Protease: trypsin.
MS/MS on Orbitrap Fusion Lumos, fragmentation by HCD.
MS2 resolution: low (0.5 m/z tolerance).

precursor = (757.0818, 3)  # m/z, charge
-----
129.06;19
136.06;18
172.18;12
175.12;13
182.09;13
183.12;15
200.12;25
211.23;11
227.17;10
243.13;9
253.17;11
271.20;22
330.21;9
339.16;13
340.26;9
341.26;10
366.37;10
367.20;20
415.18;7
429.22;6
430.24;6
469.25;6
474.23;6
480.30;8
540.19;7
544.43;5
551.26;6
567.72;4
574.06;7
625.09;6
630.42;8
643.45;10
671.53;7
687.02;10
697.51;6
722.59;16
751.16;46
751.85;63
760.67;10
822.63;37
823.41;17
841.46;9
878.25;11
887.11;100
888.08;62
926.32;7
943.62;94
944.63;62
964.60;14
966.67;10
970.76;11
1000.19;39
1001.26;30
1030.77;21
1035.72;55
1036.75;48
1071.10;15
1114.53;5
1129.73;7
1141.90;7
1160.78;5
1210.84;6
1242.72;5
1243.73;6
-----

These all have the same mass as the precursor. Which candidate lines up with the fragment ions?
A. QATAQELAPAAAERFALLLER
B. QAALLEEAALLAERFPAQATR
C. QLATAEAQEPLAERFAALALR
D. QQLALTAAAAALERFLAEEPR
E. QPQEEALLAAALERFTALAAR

B - QAALLEEAALLAERFPAQATR. Matched ions (b and y): 6 for A, 15 for B, 2 for C, 4 for D and 5 for E.

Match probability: 0.99
Identified fragments: y1 at 175.12; y6 at 643.45; y10(2+) at 574.06; y11(2+) at 630.42; y12(2+) at 687.02; y13(2+) at 722.59; y15(2+) at 822.63; y16(2+) at 887.11; y17(2+) at 943.62; y18(2+) at 1000.19; y19(2+) at 1035.72; y20(2+) at 1071.10; b2 at 200.12; b3 at 271.20; y3-17 at 330.21; y11-17 at 1242.72; b2-18 at 182.09; b2-17 at 183.12; b3-18 at 253.17; b4-18 at 366.37; b4-17 at 367.20; b5-17 at 480.30; a2 at 172.18; a3 at 243.13; a5 at 469.25; parent-18(3+) at 751.16